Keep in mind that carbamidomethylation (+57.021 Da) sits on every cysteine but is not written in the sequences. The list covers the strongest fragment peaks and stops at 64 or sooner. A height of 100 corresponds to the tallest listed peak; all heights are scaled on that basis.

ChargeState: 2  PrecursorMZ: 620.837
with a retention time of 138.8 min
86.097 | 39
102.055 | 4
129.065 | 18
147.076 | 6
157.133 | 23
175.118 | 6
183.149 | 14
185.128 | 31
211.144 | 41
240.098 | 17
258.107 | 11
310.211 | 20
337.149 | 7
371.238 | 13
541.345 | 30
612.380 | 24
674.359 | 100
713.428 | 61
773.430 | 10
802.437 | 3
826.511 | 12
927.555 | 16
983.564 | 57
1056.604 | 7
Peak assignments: 86.097 is imm. L/I, 102.055 is a(1), 175.118 is y(1), 183.149 is int. PL-CO, 211.144 is int. PL, 240.098 is b(2)-H2O, 258.107 is b(2), 310.211 is int. PLV, 337.149 is b(3)-H2O, 674.359 is y(6), 773.430 is y(7), 983.564 is y(9)
Rank 1: EQPLVPSFAPR (prob. 0.90)
Modifications: none
Molecular formula: C57H89N15O16
Calculated monoisotopic mass: 1239.6612 Da
Matched intensity: 57%
Bond coverage: 4 of 10
Source protein: ATP-dependent RNA helicase DeaD (deaD, Q88LR1)
Protein positions: 442-452
Protein's organism: Pseudomonas putida
Measured neutral mass: 1239.659 Da
Probably co-isolated: LAETLTAGLPVR [z=2] - 185.128 is b(2), 371.238 is y(3), 541.345 is y(5), 612.380 is y(6), 713.428 is y(7), 826.511 is y(8), 927.555 is y(9), 1056.604 is y(10)

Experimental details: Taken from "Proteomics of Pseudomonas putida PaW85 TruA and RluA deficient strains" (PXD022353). This sample is of Pseudomonas putida KT2440 origin. The sample: strain: PaW85 (KT2440 isogenic); material: whole cells; genotype: truA deletion; medium: M9 glucose + casamino acids; time: mid-log phase. The digesting enzyme was trypsin. Spectra were acquired on LTQ Orbitrap XL.